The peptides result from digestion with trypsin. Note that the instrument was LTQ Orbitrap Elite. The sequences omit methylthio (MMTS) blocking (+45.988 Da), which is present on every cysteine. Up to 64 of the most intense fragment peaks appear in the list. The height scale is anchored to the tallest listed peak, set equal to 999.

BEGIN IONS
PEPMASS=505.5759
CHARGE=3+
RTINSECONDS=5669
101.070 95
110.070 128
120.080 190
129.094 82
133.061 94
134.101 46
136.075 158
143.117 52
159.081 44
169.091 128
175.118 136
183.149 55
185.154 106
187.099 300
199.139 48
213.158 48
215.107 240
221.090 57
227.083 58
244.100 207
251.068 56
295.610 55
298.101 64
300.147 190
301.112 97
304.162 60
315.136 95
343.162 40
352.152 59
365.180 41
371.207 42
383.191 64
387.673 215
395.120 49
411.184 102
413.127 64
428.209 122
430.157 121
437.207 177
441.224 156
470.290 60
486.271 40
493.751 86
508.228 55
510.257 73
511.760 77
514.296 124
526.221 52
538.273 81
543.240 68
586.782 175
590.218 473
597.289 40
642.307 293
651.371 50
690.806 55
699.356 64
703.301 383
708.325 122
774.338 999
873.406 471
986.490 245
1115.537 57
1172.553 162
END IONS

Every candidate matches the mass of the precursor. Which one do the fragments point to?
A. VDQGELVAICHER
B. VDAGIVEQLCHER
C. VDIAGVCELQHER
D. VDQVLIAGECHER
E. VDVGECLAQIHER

A
Counting the matched b and y ions gives 19 for A, 11 for B, 4 for C, 9 for D and 4 for E.

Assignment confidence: firm
Interpreted peaks:
* 175.118 = y1
* 304.162 = y2
* 441.224 = y3
* 590.218 = y4
* 295.610 = y4²⁺
* 703.301 = y5
* 352.152 = y5²⁺
* 774.338 = y6
* 387.673 = y6²⁺
* 873.406 = y7
* 437.207 = y7²⁺
* 986.490 = y8
* 493.751 = y8²⁺
* 1115.537 = y9
* 1172.553 = y10
* 586.782 = y10²⁺
* 708.325 = y12²⁺
* 343.162 = b3
* 642.307 = b6
* 213.158 = int(LV)
* 301.112 = int(DQG)
* 430.157 = int(DQGE)
* 101.070 = Q immonium
* 110.070 = H immonium